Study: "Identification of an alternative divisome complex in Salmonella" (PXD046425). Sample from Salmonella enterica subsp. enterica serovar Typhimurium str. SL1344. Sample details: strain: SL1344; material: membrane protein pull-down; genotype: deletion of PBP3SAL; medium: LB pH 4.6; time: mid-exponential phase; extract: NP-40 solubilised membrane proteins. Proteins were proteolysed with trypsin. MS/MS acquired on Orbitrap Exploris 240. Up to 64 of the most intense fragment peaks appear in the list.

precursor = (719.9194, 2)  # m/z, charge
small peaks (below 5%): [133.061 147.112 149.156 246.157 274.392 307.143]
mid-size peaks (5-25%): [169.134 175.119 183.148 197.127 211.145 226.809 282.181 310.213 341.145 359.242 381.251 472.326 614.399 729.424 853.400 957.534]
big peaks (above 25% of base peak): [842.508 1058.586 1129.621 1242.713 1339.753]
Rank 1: VPLATDIDAAIIAR
Confidence: very high, 99%
Modifications: none
Chemical formula: C64H111N17O20
Monoisotopic mass: 1437.8191 Da
Mass error: +3.6 ppm
Explained intensity: 90%
Measured neutral mass: 1437.824 Da
Stretches of unproven order: none
Assignments: [(175.119, "y1 +R"), (246.157, "y2 +A"), (359.242, "y3 +I"), (472.326, "y4 +I"), (614.399, "y6 +AA"), (729.424, "y7 +D"), (842.508, "y8 +I"), (957.534, "y9 +D"), (1058.586, "y10 +T"), (1129.621, "y11 +A"), (1242.713, "y12 +L"), (1339.753, "y13 +P"), (197.127, "b2 +VP"), (310.213, "b3 +L"), (381.251, "b4 +A"), (169.134, "a2"), (183.148, "internal PL-CO"), (211.145, "internal PL"), (282.181, "internal PLA")]